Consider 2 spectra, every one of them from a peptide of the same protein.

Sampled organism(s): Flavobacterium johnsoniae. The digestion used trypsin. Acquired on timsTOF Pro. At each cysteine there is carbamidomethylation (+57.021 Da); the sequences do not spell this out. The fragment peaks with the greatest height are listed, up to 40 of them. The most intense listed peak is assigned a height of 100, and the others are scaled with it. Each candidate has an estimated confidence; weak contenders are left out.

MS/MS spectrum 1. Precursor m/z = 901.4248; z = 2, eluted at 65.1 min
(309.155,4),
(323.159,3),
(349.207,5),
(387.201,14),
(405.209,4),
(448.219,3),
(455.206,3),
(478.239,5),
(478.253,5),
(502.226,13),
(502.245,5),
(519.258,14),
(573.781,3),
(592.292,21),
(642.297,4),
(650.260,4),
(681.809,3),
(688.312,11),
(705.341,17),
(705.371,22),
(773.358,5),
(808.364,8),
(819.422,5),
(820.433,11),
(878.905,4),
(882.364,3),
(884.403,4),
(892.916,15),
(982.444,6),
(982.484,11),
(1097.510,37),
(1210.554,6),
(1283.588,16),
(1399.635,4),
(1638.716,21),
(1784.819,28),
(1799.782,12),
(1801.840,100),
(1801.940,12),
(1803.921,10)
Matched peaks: 349.21 is y3; 387.20 is b4-H2O; 405.21 is b4; 478.25 is y4; 502.23 is b5-NH3; 519.26 is b5; 592.29 is y5; 642.30 is y10²⁺; 688.31 is b6-NH3; 705.34 is b6; 705.37 is y6; 819.42 is y7; 892.92 is parent-NH3²⁺; 982.48 is y8; 1097.51 is y9; 1210.55 is b10; 1283.59 is y10; 1638.72 is b14-NH3; 1801.84 is parent
Leading candidate: VASFNWDYNINETTK
P(correct): 0.99
Other possibilities: none in contention

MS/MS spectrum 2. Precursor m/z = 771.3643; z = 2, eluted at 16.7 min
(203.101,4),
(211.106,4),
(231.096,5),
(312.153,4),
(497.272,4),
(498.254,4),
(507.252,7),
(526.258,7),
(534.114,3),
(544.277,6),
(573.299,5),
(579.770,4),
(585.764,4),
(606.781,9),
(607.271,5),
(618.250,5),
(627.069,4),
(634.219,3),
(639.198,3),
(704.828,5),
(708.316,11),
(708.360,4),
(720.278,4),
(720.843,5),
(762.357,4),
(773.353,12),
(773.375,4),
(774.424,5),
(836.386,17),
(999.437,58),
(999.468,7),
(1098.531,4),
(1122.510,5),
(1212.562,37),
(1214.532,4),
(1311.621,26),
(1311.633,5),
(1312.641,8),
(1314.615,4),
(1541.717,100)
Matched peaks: 203.10 is a2; 231.10 is b2; 312.15 is b3-H2O; 507.25 is y5; 526.26 is b6-NH3; 606.78 is y12²⁺; 708.32 is y7; 720.84 is y14²⁺; 762.36 is parent-H2O²⁺; 836.39 is y8; 999.44 is y9; 1098.53 is y10; 1122.51 is b11; 1212.56 is y12; 1311.63 is y13; 1312.64 is y13 13C; 1541.72 is parent
Leading candidate: TQ[Deamidated]VGGVYQNSSSTGR
P(correct): 0.99
Other possibilities: none in contention

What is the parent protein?
TonB-dependent Receptor Plug Domain (SAMN05444388_10978, A0A1M5S0F2).

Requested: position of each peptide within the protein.
VASFNWDYNINETTK (369-383), TQVGGVYQNSSSTGR (446-460).

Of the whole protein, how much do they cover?
The coverage comes to 30 of 942 residues, or 3%.